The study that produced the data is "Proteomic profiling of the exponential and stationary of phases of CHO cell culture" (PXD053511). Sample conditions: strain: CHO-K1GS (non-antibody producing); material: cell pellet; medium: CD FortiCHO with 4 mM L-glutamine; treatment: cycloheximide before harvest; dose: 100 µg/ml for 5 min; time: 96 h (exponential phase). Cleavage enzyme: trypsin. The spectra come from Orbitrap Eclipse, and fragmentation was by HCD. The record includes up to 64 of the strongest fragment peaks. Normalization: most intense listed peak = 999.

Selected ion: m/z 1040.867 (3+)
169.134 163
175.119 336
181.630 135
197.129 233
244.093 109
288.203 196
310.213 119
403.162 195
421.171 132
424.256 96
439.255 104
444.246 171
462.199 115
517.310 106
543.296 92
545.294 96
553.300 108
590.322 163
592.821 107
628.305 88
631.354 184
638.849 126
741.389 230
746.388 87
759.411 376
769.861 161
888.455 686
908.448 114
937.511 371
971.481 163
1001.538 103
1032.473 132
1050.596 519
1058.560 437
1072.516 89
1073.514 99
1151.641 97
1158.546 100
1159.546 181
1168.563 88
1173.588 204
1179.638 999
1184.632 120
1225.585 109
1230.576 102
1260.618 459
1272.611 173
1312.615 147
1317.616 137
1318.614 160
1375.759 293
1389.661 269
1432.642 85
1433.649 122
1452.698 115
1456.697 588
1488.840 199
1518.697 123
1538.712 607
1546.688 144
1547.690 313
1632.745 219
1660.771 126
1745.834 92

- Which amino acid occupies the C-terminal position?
  Residue: arginine (R).

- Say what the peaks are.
  int(PV-CO)	169.134
y1	175.119
int(PV)	197.129
int(DQ)	244.093
y2	288.203
int(LPV)	310.213
int(PVIN)	424.256
int(PVIE)	439.255
y4	517.310
int(PVINE)	553.300
b10++	590.322
b5	628.305
y5	631.354
b11++	638.849
b6	741.389
y6	759.411
y7	888.455
b8	937.511
y17++	971.481
y8	1001.538
b9	1050.596
y9	1058.560
a10	1151.641
y10	1173.588
b10	1179.638
y11	1260.618
b12	1375.759
y12	1389.661
b13	1488.840
y13	1518.697
y14	1632.745
y15	1745.834

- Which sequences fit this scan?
  LDQDRLPVIEPVINEESDGIEQNTQIR - 0.99